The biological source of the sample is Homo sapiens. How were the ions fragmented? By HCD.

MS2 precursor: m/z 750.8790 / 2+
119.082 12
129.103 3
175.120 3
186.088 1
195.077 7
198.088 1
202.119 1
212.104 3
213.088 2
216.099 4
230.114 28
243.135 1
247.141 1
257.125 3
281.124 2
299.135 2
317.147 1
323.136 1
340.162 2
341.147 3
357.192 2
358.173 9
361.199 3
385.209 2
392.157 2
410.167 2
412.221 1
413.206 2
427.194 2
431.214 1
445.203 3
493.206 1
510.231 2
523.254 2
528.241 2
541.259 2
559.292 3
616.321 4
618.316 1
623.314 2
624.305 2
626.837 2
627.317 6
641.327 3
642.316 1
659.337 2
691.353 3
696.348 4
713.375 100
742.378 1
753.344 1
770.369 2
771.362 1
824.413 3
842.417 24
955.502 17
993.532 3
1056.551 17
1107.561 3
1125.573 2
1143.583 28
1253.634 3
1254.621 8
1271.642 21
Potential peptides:
* TQQSTLEPGPTWR | very high, 99%
Modifications: none
Molecular formula: C65H101N19O22
Monoisotopic mass: 1499.7369 Da
Precursor mass error: +4.4 ppm
Bond coverage: 9 of 12
Protein: Transmembrane protein 184B (TMEM184B, Q9Y519)
Location: 365-377
Observed mass: 1499.743 Da
Order taken from the database: T1-Q2, G9-T11
Labelled peaks:
y1 175.120
int(QS-H2O) 198.088
a2 202.119
b2-H2O 212.104
b2-NH3 213.088
int(QS) 216.099
b2 230.114
int(LE) 243.135
int(QQ) 257.125
int(QST-H2O) 299.135
int(QST) 317.147
b3-H2O 340.162
b3-NH3 341.147
y6++ 357.192
b3 358.173
y2 361.199
b4-H2O 427.194
int(STLE) 431.214
b4 445.203
b5-H2O 528.241
y5 616.321
y11-H2O++ 627.317
b6-H2O 641.327
b6-NH3 642.316
b6 659.337
y12-H2O++ 691.353
y6-NH3 696.348
y6 713.375
b7-H2O 770.369
y7-H2O 824.413
y7 842.417
y8 955.502
y9 1056.551
y10-H2O 1125.573
y10 1143.583
y11-H2O 1253.634
y11-NH3 1254.621
y11 1271.642